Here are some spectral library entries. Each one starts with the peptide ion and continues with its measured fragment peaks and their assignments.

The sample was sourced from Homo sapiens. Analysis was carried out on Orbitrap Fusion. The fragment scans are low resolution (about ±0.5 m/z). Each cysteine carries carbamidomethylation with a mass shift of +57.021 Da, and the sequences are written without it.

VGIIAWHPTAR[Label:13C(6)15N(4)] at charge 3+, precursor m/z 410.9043
(120.1; 96) (129.1; 64)(a2) (143.1; 206) (157.1; 420)(b2) (159.0; 240)(imm(W)) (171.1; 139) (185.1; 327)(y1) (187.1; 80) (199.1; 114) (227.3; 70)
(230.1; 76) (235.1; 93) (258.1; 112) (284.1; 130) (296.1; 248)(y5++) (296.8; 56) (307.1; 56) (324.1; 132) (357.1; 67)(y3) (371.1; 87)
(380.6; 73) (389.3; 64) (395.2; 125) (424.9; 90)(y7++) (428.2; 68) (436.2; 200)(y4-H2O or b5-H2O) (453.4; 91) (454.2; 1000)(y4) (455.2; 136)(y4 isotope) (508.3; 68)
(525.3; 159) (591.3; 386)(y5) (592.3; 107)(y5 isotope) (637.4; 56) (638.4; 70) (777.4; 277)(y6 or b7) (778.4; 79) (848.4; 338)(y7) (849.4; 122)(y7 isotope) (961.5; 106)(y8)
Estimated confidence: 0.99

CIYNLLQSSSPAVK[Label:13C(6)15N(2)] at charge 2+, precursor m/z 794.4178
(136.1; 173)(imm(Y)) (155.1; 162)(y1) (185.1; 196) (217.1; 141) (235.1; 228) (245.1; 190) (246.1; 1000)(a2) (263.0; 323) (274.1; 505)(b2) (277.1; 182)
(278.0; 139) (391.1; 163) (392.1; 520) (422.3; 406)(y4) (458.3; 147) (499.2; 557) (509.3; 145)(y5) (511.2; 147) (513.2; 235) (551.2; 165)(b4)
(584.4; 145) (664.2; 153)(b5) (683.4; 243)(y7) (744.3; 625) (745.3; 153) (811.4; 189)(y8) (812.3; 176) (815.4; 358) (816.4; 145) (902.3; 824)
(903.3; 401) (919.3; 143) (924.4; 305)(y9) (925.5; 188)(y9 isotope) (1049.5; 495) (1050.4; 221) (1151.5; 190)(y11) (1196.5; 178) (1314.6; 273)(y12) (1315.6; 221)(y12 isotope)
Estimated confidence: 0.99

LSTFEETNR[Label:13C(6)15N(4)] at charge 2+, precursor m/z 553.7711
(110.1; 357) (120.1; 475)(imm(F)) (129.1; 1000) (130.1; 262) (136.1; 364) (137.0; 472) (147.1; 301) (155.1; 312) (171.1; 341) (173.1; 405)(a2)
(175.1; 238) (185.1; 413)(y1) (199.1; 296) (201.1; 352)(b2) (221.1; 306) (249.1; 289) (274.1; 244)(a3) (284.1; 228)(b3-H2O) (331.2; 449) (332.3; 258)
(400.2; 297)(y3) (529.2; 495)(y4) (640.2; 231)(y5-H2O) (658.3; 758)(y5) (659.3; 315)(y5 isotope) (676.4; 253) (718.3; 305) (733.4; 735) (804.3; 251) (805.3; 584)(y6)
(806.4; 247)(y6 isotope) (829.3; 351) (847.4; 534) (848.4; 286) (906.3; 574)(y7) (907.3; 262)(y7 isotope) (978.4; 586) (979.4; 277) (993.4; 477)(y8) (994.4; 278)(y8 isotope)
Estimated confidence: 0.99

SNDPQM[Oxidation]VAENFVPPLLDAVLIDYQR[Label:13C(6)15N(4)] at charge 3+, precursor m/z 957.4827
(185.1; 72)(y1) (308.2; 76) (359.1; 70) (373.2; 71) (421.3; 72) (472.3; 77) (476.3; 232)(y3) (536.3; 121) (591.3; 108)(y4) (607.4; 72)
(646.9; 78) (703.5; 79) (704.4; 172)(y5) (706.4; 89) (762.1; 1000)(y13++) (763.1; 244) (788.3; 104)(b7) (817.4; 138)(y6) (818.3; 85)(y6 isotope) (819.4; 76)
(916.5; 120)(y7) (937.4; 105) (938.4; 66) (987.5; 152)(y8) (988.4; 100) (1047.5; 70) (1048.5; 66) (1093.5; 121) (1094.5; 84) (1102.5; 210)(y9 or b10)
(1103.4; 126) (1165.5; 101)(y20++) (1215.6; 109)(y10) (1216.6; 94)(y10 isotope) (1249.4; 76)(b11) (1425.7; 114)(y12) (1426.7; 93)(y12 isotope) (1522.7; 338)(y13) (1523.7; 292)(y13 isotope) (1524.7; 123)
Estimated confidence: 0.99

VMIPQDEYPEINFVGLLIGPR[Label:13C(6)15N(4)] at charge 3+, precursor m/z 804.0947
(203.3; 229)(a2) (226.3; 109) (227.3; 162) (228.3; 82) (231.2; 375)(b2) (234.3; 81) (282.3; 67)(y2) (321.4; 98)(y3-H2O) (339.4; 267)(y3) (340.3; 71)
(341.3; 171) (452.4; 212)(y4) (454.3; 130) (470.3; 178) (565.5; 182)(y5) (605.4; 73) (617.7; 170) (633.4; 194) (634.4; 77) (678.6; 107)(y6)
(735.6; 1000)(y7) (736.5; 357)(y7 isotope) (834.6; 540)(y8) (835.6; 231)(y8 isotope) (859.3; 130) (860.3; 73) (863.4; 75) (972.4; 75) (976.4; 174)(b8) (977.5; 101)(b8 isotope)
(981.6; 227)(y9) (982.6; 125)(y9 isotope) (1086.4; 99) (1095.7; 316)(y10) (1096.6; 194)(y10 isotope) (1202.5; 100)(b10) (1203.5; 75)(b10 isotope) (1208.7; 79)(y11) (1434.8; 156)(y13) (1435.8; 113)(y13 isotope)
Estimated confidence: 0.99